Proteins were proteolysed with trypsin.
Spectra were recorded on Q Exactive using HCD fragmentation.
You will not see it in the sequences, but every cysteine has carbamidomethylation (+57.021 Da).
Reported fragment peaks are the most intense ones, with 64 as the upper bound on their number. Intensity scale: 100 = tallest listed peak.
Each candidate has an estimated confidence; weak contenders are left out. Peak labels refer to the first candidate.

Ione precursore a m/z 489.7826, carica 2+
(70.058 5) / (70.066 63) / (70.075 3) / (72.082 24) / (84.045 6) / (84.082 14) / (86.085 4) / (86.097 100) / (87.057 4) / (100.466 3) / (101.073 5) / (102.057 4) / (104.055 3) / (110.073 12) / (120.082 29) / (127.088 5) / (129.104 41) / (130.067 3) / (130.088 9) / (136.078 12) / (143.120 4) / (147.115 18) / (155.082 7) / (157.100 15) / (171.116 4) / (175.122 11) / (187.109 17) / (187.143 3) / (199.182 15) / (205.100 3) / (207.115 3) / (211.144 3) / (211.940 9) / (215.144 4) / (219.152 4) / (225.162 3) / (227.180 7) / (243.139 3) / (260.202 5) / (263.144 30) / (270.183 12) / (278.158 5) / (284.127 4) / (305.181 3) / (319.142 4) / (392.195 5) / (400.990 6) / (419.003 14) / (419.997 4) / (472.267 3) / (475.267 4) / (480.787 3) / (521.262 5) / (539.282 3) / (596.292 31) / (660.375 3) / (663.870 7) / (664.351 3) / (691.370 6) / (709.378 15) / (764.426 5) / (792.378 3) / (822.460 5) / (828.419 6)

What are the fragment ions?
147.115 [y1] | 278.158 [y2] | 392.195 [y3] | 596.292 [y5] | 709.378 [y6] | 822.460 [y7] | 157.100 [b2] | 270.183 [b3] | 130.088 [y1-17] | 521.262 [y4-18] | 129.104 [a2] | 143.120 [int LG-28] | 171.116 [int LG] | 199.182 [int LL-28] | 205.100 [int GF] | 227.180 [int LL] | 319.142 [int GFN] | 72.082 [imm(V)] | 84.082 [imm(K-17)] | 86.097 [imm(L/I)] | 87.057 [imm(N)] | 104.055 [imm(M)] | 120.082 [imm(F)]

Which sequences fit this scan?
GVLLGFNMK
How sure: very strong

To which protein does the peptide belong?
Activity-dependent neuroprotector homeobox protein (ADNP, Q9H2P0), residues 821 to 829.